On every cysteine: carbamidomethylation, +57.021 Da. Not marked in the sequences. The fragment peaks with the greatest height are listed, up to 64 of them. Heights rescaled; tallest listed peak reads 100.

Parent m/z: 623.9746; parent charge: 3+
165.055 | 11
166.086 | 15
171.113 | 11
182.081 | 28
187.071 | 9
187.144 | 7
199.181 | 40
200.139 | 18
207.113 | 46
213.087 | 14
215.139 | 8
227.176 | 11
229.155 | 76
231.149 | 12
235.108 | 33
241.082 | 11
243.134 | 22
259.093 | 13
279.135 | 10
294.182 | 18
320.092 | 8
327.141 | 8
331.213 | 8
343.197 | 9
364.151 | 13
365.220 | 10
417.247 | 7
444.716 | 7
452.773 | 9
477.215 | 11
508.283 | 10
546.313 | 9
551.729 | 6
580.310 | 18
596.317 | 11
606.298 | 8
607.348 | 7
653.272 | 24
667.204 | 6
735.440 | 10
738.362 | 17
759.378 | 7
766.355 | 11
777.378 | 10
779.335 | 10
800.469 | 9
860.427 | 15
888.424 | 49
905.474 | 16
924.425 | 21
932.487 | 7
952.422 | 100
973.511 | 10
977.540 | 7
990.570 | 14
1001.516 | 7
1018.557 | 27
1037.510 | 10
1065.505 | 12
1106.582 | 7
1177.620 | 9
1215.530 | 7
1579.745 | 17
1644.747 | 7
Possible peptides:
- LLGM[Oxidation]DM[Oxidation]AENQKEIAKF (very likely)
Calculated monoisotopic mass: 1868.9012 Da
Error: +0.4 ppm
Intensity explained: 17%
Bonds covered: 9 of 15
Protein's organism: Caenorhabditis elegans
Neutral mass: 1868.902 Da
Interpreted peaks:
165.055 | 11 ?
166.086 | 15 y1+
171.113 | 11 ?
182.081 | 28 ?
187.071 | 9 ?
187.144 | 7 ?
199.181 | 40 a2+
200.139 | 18 ?
207.113 | 46 ?
213.087 | 14 ?
215.139 | 8 ?
227.176 | 11 b2+
229.155 | 76 ?
231.149 | 12 ?
235.108 | 33 ?
241.082 | 11 ?
243.134 | 22 ?
259.093 | 13 ?
279.135 | 10 ?
294.182 | 18 y2+
320.092 | 8 ?
327.141 | 8 ?
331.213 | 8 ?
343.197 | 9 ?
364.151 | 13 ?
365.220 | 10 y3+
417.247 | 7 ?
444.716 | 7 ?
452.773 | 9 ?
477.215 | 11 ?
508.283 | 10 ?
546.313 | 9 ?
551.729 | 6 ?
580.310 | 18 y10-H2O++
596.317 | 11 ?
606.298 | 8 ?
607.348 | 7 y5+
653.272 | 24 ?
667.204 | 6 ?
735.440 | 10 y6+
738.362 | 17 ?
759.378 | 7 ?
766.355 | 11 ?
777.378 | 10 ?
779.335 | 10 ?
800.469 | 9 ?
860.427 | 15 ?
888.424 | 49 ?
905.474 | 16 ?
924.425 | 21 ?
932.487 | 7 ?
952.422 | 100 ?
973.511 | 10 ?
977.540 | 7 y8+
990.570 | 14 ?
1001.516 | 7 ?
1018.557 | 27 ?
1037.510 | 10 ?
1065.505 | 12 ?
1106.582 | 7 y9+
1177.620 | 9 y10+
1215.530 | 7 ?
1579.745 | 17 y14-CH4SO+
1644.747 | 7 ?

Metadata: Source organism: Caenorhabditis elegans. The sample: strain: syp-4::ha(ie29); gfp::cosa-1(meIs8); genotype: HA-tagged SYP-4, GFP-tagged COSA-1; material: meiotic nuclei from germline; time: young adult (48 hours after L1); medium: peptone-enriched nematode growth medium with E. coli OP50; treatment: bait: anti-HA antibody (SYP-4::HA); extract: anti-HA immunoprecipitation, in-gel digestion. The proteins underwent chymotrypsin digestion.